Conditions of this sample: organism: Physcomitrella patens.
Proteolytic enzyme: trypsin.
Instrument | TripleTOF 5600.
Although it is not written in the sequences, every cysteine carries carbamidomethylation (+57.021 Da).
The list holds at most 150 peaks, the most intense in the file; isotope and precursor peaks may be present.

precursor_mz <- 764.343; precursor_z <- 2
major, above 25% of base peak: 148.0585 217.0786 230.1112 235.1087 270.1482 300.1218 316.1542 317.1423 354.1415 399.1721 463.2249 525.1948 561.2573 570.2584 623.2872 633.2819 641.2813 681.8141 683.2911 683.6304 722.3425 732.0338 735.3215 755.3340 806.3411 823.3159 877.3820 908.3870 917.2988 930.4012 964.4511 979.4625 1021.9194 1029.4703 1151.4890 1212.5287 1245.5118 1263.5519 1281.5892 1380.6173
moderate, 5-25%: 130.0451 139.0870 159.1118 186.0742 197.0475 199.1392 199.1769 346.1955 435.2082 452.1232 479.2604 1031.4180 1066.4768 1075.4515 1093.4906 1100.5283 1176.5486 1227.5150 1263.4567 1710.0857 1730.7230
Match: SEVFSTAADGQTSVE
ID confidence: 0.99
PTMs: none | Formula: C63H98N16O28 | Calculated monoisotopic mass: 1526.6736 Da | Cleavages seen: 9 of 14 | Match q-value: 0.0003 | Termini: one end was not made by the enzyme | Stretches of unproven order: S1-E2, S5-T6, G10-Q11, T12-V14
Matched peaks: 148.0585: y1 | 217.0786: b2 | 316.1542: b3 | 317.1423: internal QTS | 435.2082: y4 | 463.2249: b4 | 633.2819: b6-H2O | 722.3425: b7 | 735.3215: y7 | 755.3340: parent-H2O²⁺ | 806.3411: y8 | 877.3820: y9 | 908.3870: b9 | 1075.4515: b11-H2O | 1093.4906: b11 | 1212.5287: y12 | 1263.5519: b13-H2O | 1380.6173: b14